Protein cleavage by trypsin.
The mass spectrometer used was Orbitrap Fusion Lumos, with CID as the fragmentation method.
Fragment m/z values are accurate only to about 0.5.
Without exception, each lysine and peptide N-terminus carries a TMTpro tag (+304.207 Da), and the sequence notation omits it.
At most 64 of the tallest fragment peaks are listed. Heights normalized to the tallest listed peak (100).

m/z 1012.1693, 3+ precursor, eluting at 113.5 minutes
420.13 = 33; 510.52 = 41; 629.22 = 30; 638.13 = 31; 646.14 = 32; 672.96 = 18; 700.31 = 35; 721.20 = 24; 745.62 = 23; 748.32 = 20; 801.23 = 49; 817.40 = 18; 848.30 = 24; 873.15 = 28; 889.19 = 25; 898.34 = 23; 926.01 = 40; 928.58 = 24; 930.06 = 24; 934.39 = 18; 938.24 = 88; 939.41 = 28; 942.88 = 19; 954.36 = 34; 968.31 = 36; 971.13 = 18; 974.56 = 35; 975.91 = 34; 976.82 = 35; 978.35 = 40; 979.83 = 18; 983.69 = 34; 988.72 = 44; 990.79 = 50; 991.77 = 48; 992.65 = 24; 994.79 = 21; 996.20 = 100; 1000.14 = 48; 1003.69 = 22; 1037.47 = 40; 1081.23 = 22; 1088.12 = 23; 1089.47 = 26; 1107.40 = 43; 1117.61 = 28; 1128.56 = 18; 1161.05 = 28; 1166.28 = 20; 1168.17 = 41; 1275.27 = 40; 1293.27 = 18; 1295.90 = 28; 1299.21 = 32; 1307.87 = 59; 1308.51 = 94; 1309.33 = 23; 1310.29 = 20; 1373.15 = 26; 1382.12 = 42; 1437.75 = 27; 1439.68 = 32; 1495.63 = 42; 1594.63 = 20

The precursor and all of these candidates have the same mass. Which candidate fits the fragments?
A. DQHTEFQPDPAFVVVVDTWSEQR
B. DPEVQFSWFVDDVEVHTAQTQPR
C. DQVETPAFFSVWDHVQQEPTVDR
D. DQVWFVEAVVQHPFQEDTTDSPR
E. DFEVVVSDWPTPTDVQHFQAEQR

B, that is, DPEVQFSWFVDDVEVHTAQTQPR.

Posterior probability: 0.99
Fragment annotation:
- 1308.51: y22^2
- 938.24: y8
- 801.23: y7
- 1107.40: b7
- 1382.12: b21^2
- 1495.63: y13
- 1168.17: b17^2
- 1037.47: y9
- 926.01: b13-H2O^2
- 700.31: y6
- 420.13: b1
- 646.14: b3
- 629.22: y5
- 939.41: y8 isotope
- 1117.61: b16^2
- 1089.47: b7-H2O
- 1373.15: b21-H2O^2
- 721.20: y18^3 or b9^2
- 1081.23: y18^2
- 1594.63: y14
- 748.32: y13^2